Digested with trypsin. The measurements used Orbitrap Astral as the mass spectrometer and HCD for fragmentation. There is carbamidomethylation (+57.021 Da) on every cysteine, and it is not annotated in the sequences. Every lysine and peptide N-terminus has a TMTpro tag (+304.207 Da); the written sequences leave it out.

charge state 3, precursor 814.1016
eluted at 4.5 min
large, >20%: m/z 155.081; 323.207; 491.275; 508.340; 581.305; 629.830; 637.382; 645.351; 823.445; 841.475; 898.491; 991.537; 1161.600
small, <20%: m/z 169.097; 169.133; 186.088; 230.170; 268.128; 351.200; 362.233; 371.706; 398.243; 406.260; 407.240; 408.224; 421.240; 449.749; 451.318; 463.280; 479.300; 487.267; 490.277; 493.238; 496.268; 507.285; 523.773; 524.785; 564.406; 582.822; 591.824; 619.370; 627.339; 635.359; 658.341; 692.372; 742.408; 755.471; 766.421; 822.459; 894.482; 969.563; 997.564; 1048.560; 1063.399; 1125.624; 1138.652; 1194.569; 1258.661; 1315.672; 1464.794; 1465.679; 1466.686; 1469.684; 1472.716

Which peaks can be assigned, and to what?
| m/z | ion |
|---|---|
| 451.318 | y(1) |
| 508.340 | y(2) |
| 637.382 | y(3) |
| 766.421 | y(4) |
| 823.445 | y(5) |
| 894.482 | y(6) |
| 991.537 | y(7) |
| 496.268 | y(7)^2 |
| 1048.560 | y(8) |
| 524.785 | y(8)^2 |
| 1161.600 | y(9) |
| 581.305 | y(9)^2 |
| 1258.661 | y(10) |
| 629.830 | y(10)^2 |
| 1315.672 | y(11) |
| 658.341 | y(11)^2 |
| 362.233 | b(1) |
| 491.275 | b(2) |
| 645.351 | b(4) |
| 742.408 | b(5) |
| 841.475 | b(6) |
| 898.491 | b(7) |
| 997.564 | b(8) |
| 1125.624 | b(9) |
| 619.370 | y(3)-18 |
| 487.267 | y(7)-18^2 |
| 627.339 | b(4)-18 |
| 463.280 | a(2) |
| 969.563 | a(8) |
| 155.081 | internal-PG |
| 169.097 | internal-PA |
| 186.088 | internal-QG |
| 268.128 | internal-GPP(ox) |
| 351.200 | internal-PGPV |
| 408.224 | internal-PGPVG |
| 493.238 | internal-PP(ox)GPAG |

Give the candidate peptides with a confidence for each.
{"GEPGPVGVQGPP(ox)GPAGEEGK": "90%"}